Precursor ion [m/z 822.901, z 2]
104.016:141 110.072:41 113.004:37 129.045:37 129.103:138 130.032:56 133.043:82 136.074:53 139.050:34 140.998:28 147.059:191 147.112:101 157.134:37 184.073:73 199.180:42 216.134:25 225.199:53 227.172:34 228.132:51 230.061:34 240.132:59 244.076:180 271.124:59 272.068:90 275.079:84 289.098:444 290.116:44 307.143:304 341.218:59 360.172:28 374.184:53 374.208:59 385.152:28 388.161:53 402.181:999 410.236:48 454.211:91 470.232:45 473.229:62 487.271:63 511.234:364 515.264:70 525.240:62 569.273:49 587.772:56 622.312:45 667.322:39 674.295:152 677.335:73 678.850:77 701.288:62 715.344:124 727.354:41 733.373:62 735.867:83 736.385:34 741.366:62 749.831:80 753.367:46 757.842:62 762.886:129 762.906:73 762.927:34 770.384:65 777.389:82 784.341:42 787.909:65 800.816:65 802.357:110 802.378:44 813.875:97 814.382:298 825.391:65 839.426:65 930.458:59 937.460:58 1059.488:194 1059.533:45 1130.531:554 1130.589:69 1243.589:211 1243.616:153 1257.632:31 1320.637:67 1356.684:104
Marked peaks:
147.112  y1
307.143  y2
454.211  y3
511.234  y4
674.295  y5
802.357  y6
930.458  y7
1059.488  y8
1130.531  y9
1243.616  y10
622.312  y10++
1356.684  y11
678.850  y11++
735.867  y12++
289.098  b2
402.181  b3
515.264  b4
715.344  b6
749.831  b12++
129.103  y1-H2O
290.116  y2-NH3
727.354  y12-NH3++
272.068  b2-NH3
385.152  b3-NH3
569.273  b5-NH3
587.772  b10-NH3++
1320.637  b11-H2O
147.059  a1
374.184  a3
487.271  a4
814.382  parent-NH3++
228.132  internal NL
341.218  internal NLL
133.043  immonium C(cam)
136.074  immonium Y
Possible peptides:
1) C[Propionamide]NLLAEKQYGFC[Carbamidomethyl]K	90%
PTMs: propionamide on C1 and carbamidomethylation on C12
Measured neutral mass: 1643.787 Da
Residues whose order the peaks leave open: none

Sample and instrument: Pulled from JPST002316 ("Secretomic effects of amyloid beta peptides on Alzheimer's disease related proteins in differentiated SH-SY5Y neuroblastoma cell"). Sampled organism(s): Homo sapiens. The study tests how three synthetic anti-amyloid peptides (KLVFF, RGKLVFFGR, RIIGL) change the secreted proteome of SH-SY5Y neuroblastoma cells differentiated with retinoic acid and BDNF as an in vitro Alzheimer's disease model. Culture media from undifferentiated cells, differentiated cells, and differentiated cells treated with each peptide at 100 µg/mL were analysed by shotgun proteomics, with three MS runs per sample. Conditions of this sample: strain: SH-SY5Y; material: culture medium (secretome); treatment: none; medium: DMEM with 10% FBS; method: nanoLC ZenoTOF 7600 DDA. Digestion: trypsin. Fragmentation mode: HCD.